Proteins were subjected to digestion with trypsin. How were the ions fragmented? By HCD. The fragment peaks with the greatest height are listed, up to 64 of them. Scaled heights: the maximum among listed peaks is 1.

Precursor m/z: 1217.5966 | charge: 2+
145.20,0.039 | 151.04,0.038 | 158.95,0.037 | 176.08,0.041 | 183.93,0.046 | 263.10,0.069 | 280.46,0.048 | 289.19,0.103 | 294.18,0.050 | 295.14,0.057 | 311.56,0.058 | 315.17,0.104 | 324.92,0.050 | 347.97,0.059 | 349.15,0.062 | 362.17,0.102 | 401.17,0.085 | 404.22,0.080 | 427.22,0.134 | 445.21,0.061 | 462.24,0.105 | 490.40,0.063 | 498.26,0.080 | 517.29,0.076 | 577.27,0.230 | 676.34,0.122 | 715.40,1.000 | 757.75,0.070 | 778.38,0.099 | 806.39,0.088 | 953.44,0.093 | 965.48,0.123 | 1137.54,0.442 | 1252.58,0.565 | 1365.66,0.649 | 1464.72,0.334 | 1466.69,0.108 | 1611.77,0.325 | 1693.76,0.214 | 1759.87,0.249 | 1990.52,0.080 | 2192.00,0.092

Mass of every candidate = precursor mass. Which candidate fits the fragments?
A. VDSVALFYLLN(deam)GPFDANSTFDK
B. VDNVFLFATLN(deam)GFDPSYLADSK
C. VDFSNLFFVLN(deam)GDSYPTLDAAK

C, namely VDFSNLFFVLN(deam)GDSYPTLDAAK.

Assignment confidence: very high, 99%
Fragment matches: 289.19 y3, 404.22 y4, 517.29 y5, 715.40 y7, 965.48 y9, 1137.54 y11, 1252.58 y12, 1365.66 y13, 1464.72 y14, 1611.77 y15, 806.39 y15 2+, 362.17 b3, 676.34 b6, 953.44 b8-NH3, 263.10 int(DF), 295.14 int(FF), 315.17 int(SNL), 349.15 int(FSN), 401.17 int(LN(deam)GD), 427.22 int(PTLD), 462.24 int(FSNL), 498.26 int(PTLDA)